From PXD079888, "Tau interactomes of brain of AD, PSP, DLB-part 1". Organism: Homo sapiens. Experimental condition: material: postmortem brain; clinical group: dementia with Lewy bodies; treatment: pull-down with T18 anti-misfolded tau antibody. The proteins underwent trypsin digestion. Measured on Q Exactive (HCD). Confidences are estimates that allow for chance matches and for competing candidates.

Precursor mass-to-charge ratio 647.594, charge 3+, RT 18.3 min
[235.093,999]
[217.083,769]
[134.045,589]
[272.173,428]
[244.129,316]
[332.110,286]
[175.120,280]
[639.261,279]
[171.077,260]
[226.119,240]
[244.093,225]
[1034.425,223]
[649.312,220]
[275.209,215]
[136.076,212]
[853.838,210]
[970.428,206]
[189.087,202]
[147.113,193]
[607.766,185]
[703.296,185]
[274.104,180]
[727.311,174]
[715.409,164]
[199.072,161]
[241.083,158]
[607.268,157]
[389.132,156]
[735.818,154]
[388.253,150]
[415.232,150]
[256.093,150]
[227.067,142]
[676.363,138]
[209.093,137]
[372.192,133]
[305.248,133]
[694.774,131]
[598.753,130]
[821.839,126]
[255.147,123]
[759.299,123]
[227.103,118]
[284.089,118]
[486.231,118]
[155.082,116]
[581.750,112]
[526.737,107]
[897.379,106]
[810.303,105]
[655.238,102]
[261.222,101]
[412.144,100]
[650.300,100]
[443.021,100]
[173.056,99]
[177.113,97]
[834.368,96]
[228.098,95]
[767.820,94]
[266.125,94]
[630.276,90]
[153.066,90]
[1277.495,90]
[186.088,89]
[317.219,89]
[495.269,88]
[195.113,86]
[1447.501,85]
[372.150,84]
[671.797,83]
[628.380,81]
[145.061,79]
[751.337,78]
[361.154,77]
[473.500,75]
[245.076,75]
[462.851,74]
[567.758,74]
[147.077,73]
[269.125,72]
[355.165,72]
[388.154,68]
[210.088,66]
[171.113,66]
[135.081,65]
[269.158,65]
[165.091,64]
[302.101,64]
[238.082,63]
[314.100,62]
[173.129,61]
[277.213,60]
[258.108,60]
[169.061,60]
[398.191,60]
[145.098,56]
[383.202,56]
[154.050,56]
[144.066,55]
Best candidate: KDQGGYTM(+15.99)HQDQEGDTD [99%]
Elemental formula: C76H113N23O35S | Share of listed intensity explained: 42% | Cleavages seen: 11 of 16 | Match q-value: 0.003 | Protein match: Microtubule-associated protein tau (MAPT, P10636) | Neutral mass: 1939.760 Da | Cleavage: one end was not made by the enzyme | Residues whose order the peaks leave open: K1-D2, Y6-M8, G14-D15
Fragment assignments: [(134.045, "y1+"), (136.076, "Imm-Y"), (217.083, "y2-H2O+"), (226.119, "b2-H2O+"), (227.103, "b2-NH3+"), (235.093, "y2+"), (244.129, "b2+"), (256.093, "int GDT-H2O"), (274.104, "int GDT"), (284.089, "int EGD-H2O"), (302.101, "int EGD"), (332.110, "y3-H2O+"), (355.165, "b3-NH3+"), (372.150, "int QDQ"), (372.192, "b3+"), (389.132, "y4-H2O+"), (486.231, "b5+"), (581.750, "b10++"), (639.261, "b11++"), (694.774, "b12-NH3++"), (703.296, "b12++"), (759.299, "b13-NH3++"), (767.820, "b13++"), (853.838, "b15++"), (897.379, "b8+"), (1034.425, "b9+")]